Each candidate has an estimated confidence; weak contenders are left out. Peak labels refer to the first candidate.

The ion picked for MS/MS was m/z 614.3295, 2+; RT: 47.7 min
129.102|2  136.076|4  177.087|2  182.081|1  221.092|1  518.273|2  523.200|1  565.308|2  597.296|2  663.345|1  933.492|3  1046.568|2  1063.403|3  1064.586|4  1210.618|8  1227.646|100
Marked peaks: 182.081 y1+ | 565.308 y4+ | 663.345 b5+ | 933.492 b7+ | 1046.568 b8+ | 1227.646 p+ | 136.076 Imm-Y
Putative peptide: RTIYENRIY (prob. 0.90)
Modifications: none; Molecular formula: C55H86N16O16; Mass error: +3.0 ppm; Cleavages seen: 3 of 8; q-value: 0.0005; From protein: Ubiquitin-conjugating enzyme E2 variant 1 (UBE2V1, Q13404); Position in protein: 57-65; Measured neutral mass: 1226.644 Da

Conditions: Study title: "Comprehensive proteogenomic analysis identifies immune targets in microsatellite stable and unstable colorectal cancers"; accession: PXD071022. Sampled organism(s): Homo sapiens. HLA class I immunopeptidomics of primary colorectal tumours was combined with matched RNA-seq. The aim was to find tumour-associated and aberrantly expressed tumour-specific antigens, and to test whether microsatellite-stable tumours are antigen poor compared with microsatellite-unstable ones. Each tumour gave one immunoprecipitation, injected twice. The sample: material: primary tumor tissue (colon); clinical group: colorectal adenocarcinoma; extract: HLA class I peptides (W6/32 immunoprecipitation). Was there a digestion step? No, the peptides were measured without protease treatment. The instrument in this experiment was Orbitrap Ascend.